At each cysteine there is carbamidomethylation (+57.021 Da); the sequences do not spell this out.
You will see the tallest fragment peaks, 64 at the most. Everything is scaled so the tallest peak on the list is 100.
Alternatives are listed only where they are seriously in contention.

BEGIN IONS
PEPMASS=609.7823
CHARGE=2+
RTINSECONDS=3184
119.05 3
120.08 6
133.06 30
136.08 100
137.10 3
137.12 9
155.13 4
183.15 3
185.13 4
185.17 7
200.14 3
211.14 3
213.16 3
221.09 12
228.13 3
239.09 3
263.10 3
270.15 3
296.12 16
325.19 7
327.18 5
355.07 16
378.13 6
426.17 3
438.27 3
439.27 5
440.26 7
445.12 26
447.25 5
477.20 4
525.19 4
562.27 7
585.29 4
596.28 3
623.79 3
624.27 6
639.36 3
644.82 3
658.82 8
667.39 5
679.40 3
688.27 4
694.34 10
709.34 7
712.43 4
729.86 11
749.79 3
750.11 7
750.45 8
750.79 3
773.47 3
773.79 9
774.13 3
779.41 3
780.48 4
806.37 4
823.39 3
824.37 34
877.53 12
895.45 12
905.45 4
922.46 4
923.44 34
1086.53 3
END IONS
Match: K(+8)YFDFDVYGG
P(correct): 99%
Modified residues: a heavy SILAC label on K1
Error: +1.3 ppm
Matched intensity: 51%
Backbone bonds with an ion: 6 of 9
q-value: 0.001
Taxon: Escherichia coli
Measured neutral mass: 1217.550 Da
Order taken from the database: K1-F3
Ions assigned: immonium F 120.08; y2 133.06; immonium Y 136.08; internal YG 221.09; internal FD 263.10; y3 296.12; internal YFD 426.17; b3 447.25; internal FDFD 525.19; b4 562.27; b5 709.34; b6 824.37; a7 895.45; b7 923.44

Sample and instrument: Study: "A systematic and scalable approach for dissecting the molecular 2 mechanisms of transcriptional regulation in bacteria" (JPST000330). Sampled organism(s): Escherichia coli. The study combines massively parallel reporter assays, DNA affinity chromatography with SILAC mass spectrometry, and information-theoretic modelling to dissect bacterial promoters in Escherichia coli. Promoter DNA regions, such as those of dgoR and purT, are used as baits to identify the transcription factors that bind them, with scrambled DNA as a control. Digest: trypsin. Fragmentation by HCD; spectra measured on LTQ Orbitrap Elite.